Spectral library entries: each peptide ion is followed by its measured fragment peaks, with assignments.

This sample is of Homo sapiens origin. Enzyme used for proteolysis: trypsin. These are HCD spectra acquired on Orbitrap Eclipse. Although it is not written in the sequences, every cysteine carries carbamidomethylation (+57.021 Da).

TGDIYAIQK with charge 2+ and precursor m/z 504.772
84.044 23 Imm-Q-NH3
84.080 49 Imm-K-NH3
86.060 7
86.096 100 Imm-L/I
87.055 5
101.071 7 Imm-Q
102.054 9
110.071 22
120.080 78
129.065 8
129.102 64 y1-H2O
130.086 44 y1-NH3
131.081 13 a2
136.075 29 Imm-Y
147.112 78 y1
149.044 17
159.076 14 b2
159.112 6
171.076 10
171.148 9
173.128 7
175.118 10
181.595 18
183.112 9
187.107 7
199.180 6
201.123 13
204.133 5
215.138 10
227.176 5
231.112 6
233.149 13
235.108 6
254.150 63
258.144 13 y2-NH3
272.160 13
274.103 23 b3
281.051 16
283.050 7
294.181 18
299.061 15
301.060 10
357.249 7
359.193 7
385.245 31
388.256 7 y3
400.987 9
416.038 8
417.035 7
418.996 8
460.293 7
475.285 6
483.984 6
484.234 16
484.483 14
486.292 21
495.754 9
608.281 12
622.357 24 y5
672.259 5
692.337 7
735.439 10 y6
850.467 6 y7
907.491 6 y8
Match confidence: 0.99